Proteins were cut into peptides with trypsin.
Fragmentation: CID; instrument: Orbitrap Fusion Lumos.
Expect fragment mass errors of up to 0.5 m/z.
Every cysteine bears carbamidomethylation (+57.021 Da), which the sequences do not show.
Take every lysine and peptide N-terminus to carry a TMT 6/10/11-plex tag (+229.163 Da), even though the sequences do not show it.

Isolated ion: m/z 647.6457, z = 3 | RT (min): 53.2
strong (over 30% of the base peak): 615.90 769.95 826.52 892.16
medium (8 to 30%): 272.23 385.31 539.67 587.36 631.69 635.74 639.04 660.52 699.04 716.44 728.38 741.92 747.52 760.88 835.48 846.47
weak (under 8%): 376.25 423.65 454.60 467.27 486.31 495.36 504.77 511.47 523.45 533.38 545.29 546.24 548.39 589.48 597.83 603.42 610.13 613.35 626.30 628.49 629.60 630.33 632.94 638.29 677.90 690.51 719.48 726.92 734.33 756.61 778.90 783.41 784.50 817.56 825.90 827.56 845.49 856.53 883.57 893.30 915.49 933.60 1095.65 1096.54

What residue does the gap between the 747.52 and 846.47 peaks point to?
The observed gap, 98.95, agrees with the residue mass of valine (V), 99.07.

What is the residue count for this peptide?
It has 15 residues.

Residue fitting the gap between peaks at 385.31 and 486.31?
The spacing comes out at 101.00. That corresponds to threonine (T), residue mass 101.05.

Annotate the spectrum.
y2 = 272.23 | y3 = 385.31 | y4 = 486.31 | y5 = 587.36 | y6 = 716.44 | y7 = 845.49 | y8²⁺ = 504.77 | y9 = 1095.65 | y9²⁺ = 548.39 | y10²⁺ = 597.83 | b5 = 747.52 | b6 = 846.47 | b7 = 933.60 | b7²⁺ = 467.27 | b9²⁺ = 613.35 | b10²⁺ = 677.90 | b11²⁺ = 728.38 | b12²⁺ = 778.90 | b13²⁺ = 835.48 | b7-H2O = 915.49 | b12-H2O²⁺ = 769.95 | b13-H2O²⁺ = 826.52

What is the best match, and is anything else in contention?
CQGDGVSYEETTIPR
P(correct): 0.99

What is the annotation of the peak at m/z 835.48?
m/z 835.48 = b13²⁺; the first 13 residues (CQGDGVSYEETTI), charge 2+.

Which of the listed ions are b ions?
b5, b6, b7, b9, b10, b11, b12 and b13.

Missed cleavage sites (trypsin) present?
It has none.

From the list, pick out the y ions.
y2, y3, y4, y5, y6, y7, y8, y9 and y10.